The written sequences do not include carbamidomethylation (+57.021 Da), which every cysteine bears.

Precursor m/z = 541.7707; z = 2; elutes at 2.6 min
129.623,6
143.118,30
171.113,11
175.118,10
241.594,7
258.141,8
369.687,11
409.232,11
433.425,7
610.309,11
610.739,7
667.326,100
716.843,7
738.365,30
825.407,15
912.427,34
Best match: GLSSAGGGSPHR (confidence 0.99)
Mods: none; Molecular formula: C43H71N17O16; Calculated monoisotopic mass: 1081.5265 Da; Mass error: +0.3 ppm; Intensity explained: 89%; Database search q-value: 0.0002; Order not shown by the fragments: G1-L2, G7-S9, P10-H11
Fragment annotation: {"143.118": "a2", "171.113": "b2", "175.118": "y1", "258.141": "b3", "369.687": "y8 2+", "409.232": "y3", "610.309": "y6", "667.326": "y7", "738.365": "y8", "825.407": "y9", "912.427": "y10"}

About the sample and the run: Deep-scale proteomes of cell line models used in SARS-CoV-2 research (Calu-3, Caco-2, ACE2-transfected A549, Vero E6) and proteome changes upon viral infection of Vero E6 cells, reanalysed here. Protease used: trypsin. The measurements were made on Orbitrap Fusion Lumos.